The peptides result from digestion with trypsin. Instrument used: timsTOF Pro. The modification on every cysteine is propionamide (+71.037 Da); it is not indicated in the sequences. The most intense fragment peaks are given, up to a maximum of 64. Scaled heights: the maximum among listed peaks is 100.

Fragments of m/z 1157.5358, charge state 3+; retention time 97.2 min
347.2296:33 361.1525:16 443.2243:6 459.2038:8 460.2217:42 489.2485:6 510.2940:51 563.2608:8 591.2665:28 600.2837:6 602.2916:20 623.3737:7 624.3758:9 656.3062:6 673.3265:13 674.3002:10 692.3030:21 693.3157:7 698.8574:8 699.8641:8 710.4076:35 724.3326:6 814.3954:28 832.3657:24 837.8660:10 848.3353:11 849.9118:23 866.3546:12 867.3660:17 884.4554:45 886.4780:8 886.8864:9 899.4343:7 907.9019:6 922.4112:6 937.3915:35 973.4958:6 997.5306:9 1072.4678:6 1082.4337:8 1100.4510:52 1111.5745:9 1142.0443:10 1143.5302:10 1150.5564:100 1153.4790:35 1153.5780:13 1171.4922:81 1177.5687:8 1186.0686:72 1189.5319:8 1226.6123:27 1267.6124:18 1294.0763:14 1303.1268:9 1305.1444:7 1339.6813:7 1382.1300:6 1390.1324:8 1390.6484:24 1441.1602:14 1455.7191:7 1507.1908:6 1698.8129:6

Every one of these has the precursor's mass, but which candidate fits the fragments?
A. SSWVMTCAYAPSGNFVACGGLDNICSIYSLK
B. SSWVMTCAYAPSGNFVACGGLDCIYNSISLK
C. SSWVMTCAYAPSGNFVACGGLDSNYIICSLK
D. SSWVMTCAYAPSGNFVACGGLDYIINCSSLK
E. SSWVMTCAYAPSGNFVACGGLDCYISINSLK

Answer A: SSWVMTCAYAPSGNFVACGGLDNICSIYSLK.

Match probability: 0.99
What each peak is: y3+ at 347.2296; b3+ at 361.1525; b4+ at 460.2217; y4+ at 510.2940; a5+ at 563.2608; b5+ at 591.2665; PSGNFV internal at 602.2916; y5+ at 623.3737; b6-H2O+ at 674.3002; b6+ at 692.3030; y12++ at 698.8574; y6+ at 710.4076; y14++ at 814.3954; b7-H2O+ at 848.3353; y15++ at 849.9118; b7+ at 866.3546; y7+ at 884.4554; y16++ at 899.4343; b8+ at 937.3915; y8+ at 997.5306; b9-H2O+ at 1082.4337; b9+ at 1100.4510; y9+ at 1111.5745; y21-NH3++ at 1142.0443; y21++ at 1150.5564; b10-H2O+ at 1153.4790; b10+ at 1171.4922; y22-NH3++ at 1177.5687; y22++ at 1186.0686; y10+ at 1226.6123; y23++ at 1267.6124; y24++ at 1303.1268; y11+ at 1339.6813; y25++ at 1390.1324; y15+ at 1698.8129